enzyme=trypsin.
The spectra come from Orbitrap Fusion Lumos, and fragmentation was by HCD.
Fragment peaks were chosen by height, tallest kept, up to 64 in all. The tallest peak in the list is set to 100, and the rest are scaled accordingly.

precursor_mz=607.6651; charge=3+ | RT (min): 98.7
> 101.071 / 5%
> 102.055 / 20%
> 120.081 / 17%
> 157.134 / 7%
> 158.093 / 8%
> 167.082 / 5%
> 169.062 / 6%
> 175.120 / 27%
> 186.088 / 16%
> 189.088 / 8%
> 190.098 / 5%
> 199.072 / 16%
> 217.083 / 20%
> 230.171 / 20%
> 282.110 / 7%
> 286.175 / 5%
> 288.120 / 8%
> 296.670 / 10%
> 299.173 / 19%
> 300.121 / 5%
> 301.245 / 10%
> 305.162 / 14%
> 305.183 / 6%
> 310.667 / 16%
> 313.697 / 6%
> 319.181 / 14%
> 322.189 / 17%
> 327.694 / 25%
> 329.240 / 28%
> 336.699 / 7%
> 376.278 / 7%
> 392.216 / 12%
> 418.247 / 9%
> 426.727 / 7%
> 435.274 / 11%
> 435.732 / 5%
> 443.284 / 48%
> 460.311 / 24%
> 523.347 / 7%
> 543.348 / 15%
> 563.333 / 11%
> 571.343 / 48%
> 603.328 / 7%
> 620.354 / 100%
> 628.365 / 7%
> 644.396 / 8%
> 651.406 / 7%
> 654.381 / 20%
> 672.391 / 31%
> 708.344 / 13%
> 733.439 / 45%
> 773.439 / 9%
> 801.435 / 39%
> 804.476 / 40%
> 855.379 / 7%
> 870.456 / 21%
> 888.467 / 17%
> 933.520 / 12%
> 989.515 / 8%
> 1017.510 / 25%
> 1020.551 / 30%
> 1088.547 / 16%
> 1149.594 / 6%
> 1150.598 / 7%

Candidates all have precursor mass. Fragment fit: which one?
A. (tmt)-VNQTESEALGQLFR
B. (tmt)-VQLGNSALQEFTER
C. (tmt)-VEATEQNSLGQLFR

(A)
The matched b and y ions number 18 for A, 2 for B and 8 for C.

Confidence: firm, 99%
Marked peaks:
| m/z | ion |
|---|---|
| 175.120 | y1 |
| 322.189 | y2 |
| 435.274 | y3 |
| 563.333 | y4 |
| 620.354 | y5 |
| 733.439 | y6 |
| 804.476 | y7 |
| 933.520 | y8 |
| 1020.551 | y9 |
| 1149.594 | y10 |
| 329.240 | b1 |
| 443.284 | b2 |
| 571.343 | b3 |
| 672.391 | b4 |
| 801.435 | b5 |
| 888.467 | b6 |
| 1017.510 | b7 |
| 1088.547 | b8 |
| 158.093 | y1-NH3 |
| 305.162 | y2-NH3 |
| 418.247 | y3-NH3 |
| 603.328 | y5-NH3 |
| 654.381 | b4-H2O |
| 870.456 | b6-H2O |
| 301.245 | a1 |
| 543.348 | a3 |
| 644.396 | a4 |
| 773.439 | a5 |
| 989.515 | a7 |
| 186.088 | internal GQ |
| 189.088 | internal ES-CO |
| 199.072 | internal ES-H2O |
| 217.083 | internal ES |
| 288.120 | internal SEA |
| 299.173 | internal LGQ |
| 101.071 | Imm-Q |
| 102.055 | Imm-E |
| 120.081 | Imm-F |
| 230.171 | cleaved tag |
| 1150.598 | y10 iso1 |